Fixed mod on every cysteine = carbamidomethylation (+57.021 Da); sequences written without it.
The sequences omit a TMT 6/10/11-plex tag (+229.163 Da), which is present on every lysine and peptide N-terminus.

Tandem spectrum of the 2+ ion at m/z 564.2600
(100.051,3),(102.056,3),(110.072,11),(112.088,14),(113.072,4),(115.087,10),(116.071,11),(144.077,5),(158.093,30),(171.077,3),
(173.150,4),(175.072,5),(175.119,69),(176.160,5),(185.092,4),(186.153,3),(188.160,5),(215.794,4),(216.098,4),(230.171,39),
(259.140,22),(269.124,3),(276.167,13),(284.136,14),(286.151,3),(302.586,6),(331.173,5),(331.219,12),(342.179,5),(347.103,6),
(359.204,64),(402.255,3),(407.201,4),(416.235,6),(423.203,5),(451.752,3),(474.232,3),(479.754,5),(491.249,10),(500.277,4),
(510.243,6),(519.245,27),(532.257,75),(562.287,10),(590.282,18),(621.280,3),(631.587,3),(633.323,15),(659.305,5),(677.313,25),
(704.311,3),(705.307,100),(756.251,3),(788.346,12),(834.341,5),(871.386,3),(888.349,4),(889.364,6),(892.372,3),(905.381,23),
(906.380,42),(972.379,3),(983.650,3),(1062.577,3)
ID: ECADM[Oxidation]TR
Match probability: 95%
Not ruled out: none
Modifications: oxidation on M5 | Error: +9.3 ppm | Bond coverage: 5 of 6 | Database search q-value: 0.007 | Residues whose order the peaks leave open: E1-C2
Labelled peaks: 102.056 = imm(E); 112.088 = imm(R-NH3); 158.093 = y1-NH3; 175.119 = y1; 230.171 = intact tag; 259.140 = y2-NH3; 276.167 = y2; 331.219 = a1; 347.103 = int(CAD); 359.204 = y3-CH4SO; 423.203 = y3; 474.232 = y4-CH4SO; 491.249 = a2; 519.245 = b2; 532.257 = precursor-CH4SO^2+; 562.287 = a3; 590.282 = b3; 677.313 = a4; 705.307 = b4; 788.346 = b5-CH4SO; 834.341 = b5-H2O

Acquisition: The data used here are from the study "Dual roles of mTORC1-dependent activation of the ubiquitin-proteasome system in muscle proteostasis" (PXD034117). Sample from Mus musculus. The sample: material: skeletal muscle. Protein cleavage by trypsin. Acquisition was done on Q Exactive HF.